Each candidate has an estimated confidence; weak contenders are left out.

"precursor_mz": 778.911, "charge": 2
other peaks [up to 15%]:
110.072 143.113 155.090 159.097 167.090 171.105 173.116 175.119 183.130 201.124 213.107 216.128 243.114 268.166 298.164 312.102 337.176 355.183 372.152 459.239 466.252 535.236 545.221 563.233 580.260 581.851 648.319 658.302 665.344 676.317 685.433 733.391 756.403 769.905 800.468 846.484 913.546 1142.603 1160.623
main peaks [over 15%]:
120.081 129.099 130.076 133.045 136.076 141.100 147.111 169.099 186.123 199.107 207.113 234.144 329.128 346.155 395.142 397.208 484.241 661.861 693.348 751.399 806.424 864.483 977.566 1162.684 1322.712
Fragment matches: imm F at 120.081; imm C(cam) at 133.045; imm Y at 136.076; y1 at 147.111; int LS at 201.124; a2 at 207.113; y2 at 234.144; int LGP at 268.166; int C[+57.0215]K[+57.0215] at 346.155; b3 at 395.142; y3 at 397.208; int C[+57.0215]K[+57.0215]I at 459.239; y4 at 484.241; b4-NH3 at 563.233; b4 at 580.260; y10^2+ at 581.851; y11^2+ at 661.861; a5 at 665.344; b5-NH3 at 676.317; b5 at 693.348; y7-H2O at 733.391; y7 at 751.399; parent-H2O^2+ at 769.905; b6 at 806.424; y8-H2O at 846.484; y8 at 864.483; y9 at 977.566; b10-H2O at 1142.603; b10 at 1160.623; y10 at 1162.684; y11 at 1322.712
Likeliest peptide: SFC[+57.0215]K[+57.0215]ILGPLSYSK (90%)
Elemental formula: C71H113N17O20S
Monoisotopic mass: 1555.8069 Da
Bond coverage: 9 of 12
Source protein: Lumican (LUM, P51884)
Stretches of unproven order: S1-F2, G7-L9

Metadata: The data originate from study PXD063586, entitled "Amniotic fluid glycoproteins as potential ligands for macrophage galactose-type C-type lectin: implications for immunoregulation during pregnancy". The sample material stems from Homo sapiens. The study tests whether human amniotic fluid glycoproteins bind the macrophage galactose-type C-type lectin (MGL, CLEC10A), a possible immunoregulatory route during pregnancy. Amniotic fluid proteins were isolated by MGL pull-down and by the GalNAc-binding lectins WFL and VVL, and identified by LC-MS/MS. MGL-isolated proteins were also separated by gel into fractions. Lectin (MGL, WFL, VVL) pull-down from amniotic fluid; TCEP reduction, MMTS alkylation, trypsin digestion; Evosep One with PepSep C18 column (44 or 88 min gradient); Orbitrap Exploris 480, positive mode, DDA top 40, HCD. The proteins had been digested by trypsin. MS used: Orbitrap Exploris 480.